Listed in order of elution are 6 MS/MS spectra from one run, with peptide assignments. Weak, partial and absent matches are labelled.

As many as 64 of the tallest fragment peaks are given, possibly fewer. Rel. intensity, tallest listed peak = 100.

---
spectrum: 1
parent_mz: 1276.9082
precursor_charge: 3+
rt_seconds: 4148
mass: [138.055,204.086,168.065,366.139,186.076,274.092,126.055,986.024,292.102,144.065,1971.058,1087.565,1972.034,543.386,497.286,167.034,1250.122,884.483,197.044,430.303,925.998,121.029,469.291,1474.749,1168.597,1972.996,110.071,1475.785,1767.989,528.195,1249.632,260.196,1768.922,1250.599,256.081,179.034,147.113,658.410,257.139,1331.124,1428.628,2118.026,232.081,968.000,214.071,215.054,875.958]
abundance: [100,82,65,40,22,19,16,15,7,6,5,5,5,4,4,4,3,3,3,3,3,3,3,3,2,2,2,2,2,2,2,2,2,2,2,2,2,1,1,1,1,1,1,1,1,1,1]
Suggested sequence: VIFHPDNSTVDIGLIK, glycosylated (about 2061 Da of glycan, composition uncertain) - very likely, 90%
Peak identities:
110.071: imm(H)
138.055: HexNAc fragment oxonium
144.065: HexNAc fragment oxonium
147.113: y1
168.065: HexNAc-2H2O oxonium
186.076: HexNAc-H2O oxonium
204.086: HexNAc oxonium
260.196: y2
366.139: HexHexNAc oxonium
430.303: y4
469.291: a4
497.286: b4
528.195: Hex2HexNAc oxonium
543.386: y5
658.410: y6
884.483: Y0++
986.024: Y1++
1087.565: Y2++
1168.597: Y3++
1249.632: Y4++
1971.058: Y1

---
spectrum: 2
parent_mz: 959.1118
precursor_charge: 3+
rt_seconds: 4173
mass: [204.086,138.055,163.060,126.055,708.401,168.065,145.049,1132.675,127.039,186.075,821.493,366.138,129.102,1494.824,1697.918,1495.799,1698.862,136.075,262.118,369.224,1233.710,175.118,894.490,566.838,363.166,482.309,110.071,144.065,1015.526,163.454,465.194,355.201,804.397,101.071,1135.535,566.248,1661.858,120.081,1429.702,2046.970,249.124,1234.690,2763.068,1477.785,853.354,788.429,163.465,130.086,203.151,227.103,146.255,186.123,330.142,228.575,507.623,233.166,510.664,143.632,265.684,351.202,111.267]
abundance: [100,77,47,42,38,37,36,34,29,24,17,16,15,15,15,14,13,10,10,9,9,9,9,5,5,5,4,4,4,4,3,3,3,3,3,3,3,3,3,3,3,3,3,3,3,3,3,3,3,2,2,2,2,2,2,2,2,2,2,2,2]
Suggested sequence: N[+1378.4757]FTPTILPELPPR at M+2 - very likely, 90%
Matched intensity: 59%; Cleavages seen: 7 of 12; Residues the ladder does not order: N1-F2, P4-I6, P8-E9
Peak identities:
120.081: imm(F)
138.055: HexNAc fragment oxonium
144.065: HexNAc fragment oxonium
168.065: HexNAc-2H2O oxonium
175.118: y1
186.075: HexNAc-H2O oxonium
204.086: HexNAc oxonium
227.103: internal PE
249.124: internal FT
262.118: b2
363.166: b3
366.138: HexHexNAc oxonium
369.224: y3
482.309: y4
566.838: y10++
708.401: y6
821.493: y7
1132.675: y10
1233.710: y11
1494.824: Y0
1697.918: Y1

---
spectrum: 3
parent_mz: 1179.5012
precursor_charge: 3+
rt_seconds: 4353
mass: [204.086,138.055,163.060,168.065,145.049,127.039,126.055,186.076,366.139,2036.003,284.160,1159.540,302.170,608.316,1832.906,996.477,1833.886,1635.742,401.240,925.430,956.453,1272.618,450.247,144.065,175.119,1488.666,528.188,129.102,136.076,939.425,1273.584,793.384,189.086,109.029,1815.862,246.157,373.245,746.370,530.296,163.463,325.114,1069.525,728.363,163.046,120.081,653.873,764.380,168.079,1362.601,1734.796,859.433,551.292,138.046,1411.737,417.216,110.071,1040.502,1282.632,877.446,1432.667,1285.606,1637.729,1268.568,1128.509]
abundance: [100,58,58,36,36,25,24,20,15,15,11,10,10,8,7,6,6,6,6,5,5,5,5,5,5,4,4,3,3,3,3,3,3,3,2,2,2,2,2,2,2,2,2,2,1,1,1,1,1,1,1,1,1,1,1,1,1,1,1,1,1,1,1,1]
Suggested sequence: TSIVFSEIYAN[+1702.5813]GTFGAR at M+1 - very likely, 90%
Matched intensity: 61%; Cleavages seen: 12 of 16; Residues the ladder does not order: T1-S2, S6-E7, A10-N11, F14-G15
Peak identities:
120.081: imm(F)
136.076: imm(Y)
138.055: HexNAc fragment oxonium
144.065: HexNAc fragment oxonium
168.065: HexNAc-2H2O oxonium
175.119: y1
186.076: HexNAc-H2O oxonium
189.086: b2
204.086: HexNAc oxonium
246.157: y2
284.160: b3-H2O
302.170: b3
366.139: HexHexNAc oxonium
373.245: a4
401.240: b4
450.247: y4
528.188: Hex2HexNAc oxonium
530.296: b5-H2O
551.292: y5
608.316: y6
746.370: b7-H2O
764.380: b7
793.384: y8
939.425: y9-NH3
956.453: y9
1069.525: y10
1268.568: y12-NH3
1282.632: b12
1285.606: y12
1432.667: y13
1832.906: Y0
2036.003: Y1

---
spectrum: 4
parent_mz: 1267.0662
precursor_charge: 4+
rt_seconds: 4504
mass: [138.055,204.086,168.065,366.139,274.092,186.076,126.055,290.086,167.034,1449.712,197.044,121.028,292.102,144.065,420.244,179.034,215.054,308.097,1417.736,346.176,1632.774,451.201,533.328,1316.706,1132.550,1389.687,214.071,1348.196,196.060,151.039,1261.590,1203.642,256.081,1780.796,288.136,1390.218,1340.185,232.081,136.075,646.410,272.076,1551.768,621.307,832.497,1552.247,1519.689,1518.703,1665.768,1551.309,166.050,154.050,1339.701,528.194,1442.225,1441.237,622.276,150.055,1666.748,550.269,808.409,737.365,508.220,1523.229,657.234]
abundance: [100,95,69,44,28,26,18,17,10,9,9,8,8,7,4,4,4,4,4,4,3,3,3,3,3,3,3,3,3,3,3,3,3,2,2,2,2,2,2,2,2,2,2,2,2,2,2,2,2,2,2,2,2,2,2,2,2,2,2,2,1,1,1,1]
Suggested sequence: M[+15.9949]ISHHNLTSGATLINEQWLLTTAK with an N-glycan of about 2368 Da, composition not settled, taking the precursor as the M+2 isotope peak - very likely, 90%
Peak identities:
138.055: HexNAc fragment oxonium
144.065: HexNAc fragment oxonium
168.065: HexNAc-2H2O oxonium
186.076: HexNAc-H2O oxonium
204.086: HexNAc oxonium
274.092: NeuAc-H2O oxonium
292.102: NeuAc oxonium
366.139: HexHexNAc oxonium
420.244: y4
528.194: Hex2HexNAc oxonium
533.328: y5
622.276: b5
646.410: y6
657.234: HexHexNAcNeuAc oxonium
832.497: y7
1203.642: y10
1316.706: y11
1348.196: Y0++
1449.712: Y1++

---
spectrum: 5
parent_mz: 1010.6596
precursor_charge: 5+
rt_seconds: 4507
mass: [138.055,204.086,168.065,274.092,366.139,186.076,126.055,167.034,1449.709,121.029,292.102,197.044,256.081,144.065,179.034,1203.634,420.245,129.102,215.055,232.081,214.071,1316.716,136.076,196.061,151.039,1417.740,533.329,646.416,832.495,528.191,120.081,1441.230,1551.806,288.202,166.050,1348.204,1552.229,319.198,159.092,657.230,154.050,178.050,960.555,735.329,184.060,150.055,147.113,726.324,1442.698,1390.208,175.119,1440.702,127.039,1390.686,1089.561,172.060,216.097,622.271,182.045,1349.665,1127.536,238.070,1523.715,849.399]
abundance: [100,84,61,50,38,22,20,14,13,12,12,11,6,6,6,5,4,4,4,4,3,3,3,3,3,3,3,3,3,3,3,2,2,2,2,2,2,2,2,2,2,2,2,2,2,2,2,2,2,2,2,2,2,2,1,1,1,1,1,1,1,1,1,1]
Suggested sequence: no peptide assigned

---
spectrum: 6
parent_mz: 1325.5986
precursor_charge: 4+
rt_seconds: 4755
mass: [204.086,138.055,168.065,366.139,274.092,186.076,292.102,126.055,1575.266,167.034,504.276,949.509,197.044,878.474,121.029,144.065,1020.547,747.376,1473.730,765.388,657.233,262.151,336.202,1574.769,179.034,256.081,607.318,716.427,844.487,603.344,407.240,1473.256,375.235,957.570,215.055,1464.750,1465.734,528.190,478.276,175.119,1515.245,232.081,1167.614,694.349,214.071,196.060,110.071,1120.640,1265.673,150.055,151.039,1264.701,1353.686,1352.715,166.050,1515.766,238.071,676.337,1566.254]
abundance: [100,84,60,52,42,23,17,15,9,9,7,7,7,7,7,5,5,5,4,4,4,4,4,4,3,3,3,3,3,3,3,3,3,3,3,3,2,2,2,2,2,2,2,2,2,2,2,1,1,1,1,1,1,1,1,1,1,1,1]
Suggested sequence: none found

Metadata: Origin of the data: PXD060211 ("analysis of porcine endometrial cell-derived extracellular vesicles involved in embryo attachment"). Sample source (organism): Sus scrofa domesticus. Recorded for this sample: strain: primary endometrial cells; material: extracellular vesicles from cell culture medium; medium: DMEM without fetal bovine serum. Cleavage enzyme: trypsin. Acquisition was done on Q Exactive.